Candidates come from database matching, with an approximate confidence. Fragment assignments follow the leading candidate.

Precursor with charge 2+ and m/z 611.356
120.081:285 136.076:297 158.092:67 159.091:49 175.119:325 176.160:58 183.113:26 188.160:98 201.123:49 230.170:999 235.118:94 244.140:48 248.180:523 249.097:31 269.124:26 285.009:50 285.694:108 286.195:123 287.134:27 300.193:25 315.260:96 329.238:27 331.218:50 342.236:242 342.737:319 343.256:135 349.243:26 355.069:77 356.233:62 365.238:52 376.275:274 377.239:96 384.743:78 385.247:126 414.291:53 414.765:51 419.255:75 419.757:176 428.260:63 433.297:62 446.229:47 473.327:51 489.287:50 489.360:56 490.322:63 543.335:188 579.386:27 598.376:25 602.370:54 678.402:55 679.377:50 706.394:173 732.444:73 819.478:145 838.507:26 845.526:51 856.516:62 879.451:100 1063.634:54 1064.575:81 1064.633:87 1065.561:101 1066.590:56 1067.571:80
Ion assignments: 136.076 imm Y, 158.092 y1-17, 175.119 y1, 230.170 intact tag, 287.134 y2-17, 315.260 a1, 343.256 b1, 414.291 b2, 543.335 b3, 678.402 a4, 679.377 y5, 706.394 b4, 819.478 b5, 879.451 y7
Top candidate: (tmt)-LAEYLVER
P(correct): 0.95
Other contenders: none
Modifications: a TMT 6/10/11-plex tag on the N-terminus
Calculated mass: 1220.6968 Da
Explained intensity: 38%
Cleavages seen: 6 of 7
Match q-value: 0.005
Protein match: Neuron navigator 1 (NAV1, Q8NEY1)
Protein positions: 1571-1578
Protein's organism: Homo sapiens
Residues whose order the peaks leave open: V6-E7

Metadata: The sample derives from Homo sapiens. Experimental condition: material: lung tissue; clinical group: never-smoker lung adenocarcinoma without EGFR or ALK alteration; extract: tryptic peptides, high-pH reversed-phase fraction, global proteome; fraction: 18. Protein digestion was performed with trypsin. Peptides were fragmented with HCD and the spectra were recorded on Q Exactive.